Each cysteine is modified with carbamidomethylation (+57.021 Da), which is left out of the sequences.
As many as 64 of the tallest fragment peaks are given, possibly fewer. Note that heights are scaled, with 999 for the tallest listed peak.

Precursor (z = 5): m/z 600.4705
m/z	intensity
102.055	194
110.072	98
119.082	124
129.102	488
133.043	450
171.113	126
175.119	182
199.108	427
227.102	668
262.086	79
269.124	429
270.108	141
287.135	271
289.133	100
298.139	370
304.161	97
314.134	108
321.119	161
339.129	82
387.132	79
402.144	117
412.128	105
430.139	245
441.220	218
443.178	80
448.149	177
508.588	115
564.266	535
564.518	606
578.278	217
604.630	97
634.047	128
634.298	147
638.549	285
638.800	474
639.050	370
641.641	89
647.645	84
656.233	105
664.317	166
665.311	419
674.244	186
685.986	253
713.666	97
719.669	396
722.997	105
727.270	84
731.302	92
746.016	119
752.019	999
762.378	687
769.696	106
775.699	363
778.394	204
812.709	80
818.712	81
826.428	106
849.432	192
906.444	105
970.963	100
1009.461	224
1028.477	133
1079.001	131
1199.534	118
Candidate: EGTCPEAPTDECKPVKW(+3.99)CALSHHER [90%]
Modifications: oxidation to kynurenine on W17
Molecular formula: C124H192N38O43S3
Theoretical neutral mass: 2997.3168 Da
Share of listed intensity explained: 68%
Backbone bonds with an ion: 20 of 24
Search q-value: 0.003
Observed mass: 2997.316 Da
Order not shown by the fragments: E1-C4, P14-V15
Fragment assignments:
102.055	194	a1
110.072	98	imm(H)
119.082	124	?
129.102	488	?
133.043	450	imm(C(cam))
171.113	126	int PT-CO
175.119	182	y1
199.108	427	int PT
227.102	668	int PE
262.086	79	int TC
269.124	429	?
270.108	141	b3-H2O
287.135	271	y2-NH3
289.133	100	int CK
298.139	370	int PEA
304.161	97	y2
314.134	108	int PTD
321.119	161	?
339.129	82	?
387.132	79	int CPE
402.144	117	?
412.128	105	?
430.139	245	b4-H2O
441.220	218	y3
443.178	80	int PTDE
448.149	177	b4
508.588	115	y12 3+
564.266	535	?
564.518	606	?
578.278	217	y4
604.630	97	y14 3+
634.047	128	?
634.298	147	?
638.549	285	?
638.800	474	?
639.050	370	?
641.641	89	?
647.645	84	y15 3+
656.233	105	b6-H2O
664.317	166	y10 2+
665.311	419	y5
674.244	186	b6
685.986	253	y16 3+
713.666	97	?
719.669	396	y17 3+
722.997	105	?
727.270	84	b7-H2O
731.302	92	int PTDECK
746.016	119	?
752.019	999	y18 3+
762.378	687	y12 2+
769.696	106	?
775.699	363	y19 3+
778.394	204	y6
812.709	80	?
818.712	81	y20 3+
826.428	106	y13 2+
849.432	192	y7
906.444	105	y14 2+
970.963	100	y15 2+
1009.461	224	y8
1028.477	133	y16 2+
1079.001	131	y17 2+
1199.534	118	y9

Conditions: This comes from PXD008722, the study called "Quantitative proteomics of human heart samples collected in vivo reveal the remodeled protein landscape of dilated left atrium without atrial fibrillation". This one is from Homo sapiens. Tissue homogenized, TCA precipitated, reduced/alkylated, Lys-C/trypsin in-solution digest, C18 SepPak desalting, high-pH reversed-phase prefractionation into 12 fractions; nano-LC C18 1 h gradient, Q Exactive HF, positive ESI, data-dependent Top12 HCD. Recorded for this sample: material: right atrium biopsy; clinical group: mitral valve regurgitation; fraction: 4. Cleavage enzyme: trypsin. Dissociation method: HCD.